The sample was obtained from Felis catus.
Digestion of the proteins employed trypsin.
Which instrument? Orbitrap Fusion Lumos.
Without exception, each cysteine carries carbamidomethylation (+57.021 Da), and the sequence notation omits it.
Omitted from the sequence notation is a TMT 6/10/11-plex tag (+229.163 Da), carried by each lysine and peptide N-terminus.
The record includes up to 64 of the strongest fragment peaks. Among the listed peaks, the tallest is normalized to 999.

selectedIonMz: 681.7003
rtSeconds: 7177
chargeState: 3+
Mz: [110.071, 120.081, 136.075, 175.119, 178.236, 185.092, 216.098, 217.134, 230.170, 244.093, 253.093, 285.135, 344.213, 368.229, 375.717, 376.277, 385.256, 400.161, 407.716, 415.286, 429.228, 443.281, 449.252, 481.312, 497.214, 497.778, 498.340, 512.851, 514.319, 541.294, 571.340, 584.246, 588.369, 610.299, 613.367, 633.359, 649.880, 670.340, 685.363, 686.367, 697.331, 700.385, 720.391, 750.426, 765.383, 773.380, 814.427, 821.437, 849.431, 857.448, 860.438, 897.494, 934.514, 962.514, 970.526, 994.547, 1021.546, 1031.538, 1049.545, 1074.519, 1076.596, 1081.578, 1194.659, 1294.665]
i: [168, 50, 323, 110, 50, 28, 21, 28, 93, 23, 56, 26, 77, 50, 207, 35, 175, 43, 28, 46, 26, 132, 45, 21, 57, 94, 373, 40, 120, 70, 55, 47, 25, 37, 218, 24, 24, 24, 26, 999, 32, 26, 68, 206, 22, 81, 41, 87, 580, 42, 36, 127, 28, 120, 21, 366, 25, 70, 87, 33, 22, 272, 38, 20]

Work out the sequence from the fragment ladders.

For the precursor at m/z 681.7003 in charge state 3+, the neutral mass is 2042.079 Da.

Starting from water plus a proton (19.018), the y series reads from the C-terminus:
y1 175.119: +156.101 = R
y3 385.256: +210.137 = a gap that may be L/I + P (this step gives no order)
y4 498.340: +113.084 = L/I
y5 613.367: +115.027 = D
y6 750.426: +137.059 = H
y7 897.494: +147.068 = F
y8 994.547: +97.053 = P
y9 1081.578: +87.031 = S
y10 1194.659: +113.081 = L/I
Subtracting the last y ion from MH+: 848.43 = an unresolved gap

Beginning at a proton (1.007), read the b ions from the N-terminus:
b1 344.213: +343.206 = N with the terminal +229.16
b2 443.281: +99.068 = V
b3 514.319: +71.038 = A
b4 571.340: +57.021 = G
b5 686.367: +115.027 = D
b6 849.431: +163.064 = Y
b7 962.514: +113.083 = L/I
b8 1049.545: +87.031 = S

These steps get as far as NVAGDYLSPFHDL<gap 210.137>R, leaving the gaps open. L is written for L/I.

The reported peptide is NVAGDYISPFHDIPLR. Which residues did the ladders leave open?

- PL: calculated 210.137, observed 210.137
Whole peptide: calculated 2042.079 Da, measured 2042.079.

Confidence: 99%
Interpreted peaks: b5 686.367 | b6 849.431 | y4 498.340 | y8 994.547 | immonium Y 136.075 | y9 1081.578 | y5 613.367 | y6 2+ 375.717 | y6 750.426 | y3 385.256 | immonium H 110.071 | b2 443.281 | y7 897.494 | b7 962.514 | b3 514.319 | y1 175.119 | y8 2+ 497.778 | intact tag 230.170 | b8 1049.545 | a6 821.437 | b12 2+ 773.380 | b1 344.213 | y9 2+ 541.294 | b8-H2O 1031.538 | internal PFHD 497.214 | internal HD 253.093 | b4 571.340 | immonium F 120.081 | y3-NH3 368.229 | a2 415.286 | y7 2+ 449.252 | internal FHD 400.161 | y10 1194.659 | internal PFHDI 610.299 | internal SP 185.092 | a7 934.514 | internal FH 285.135 | a8 1021.546 | internal AGD 244.093 | y4-NH3 481.312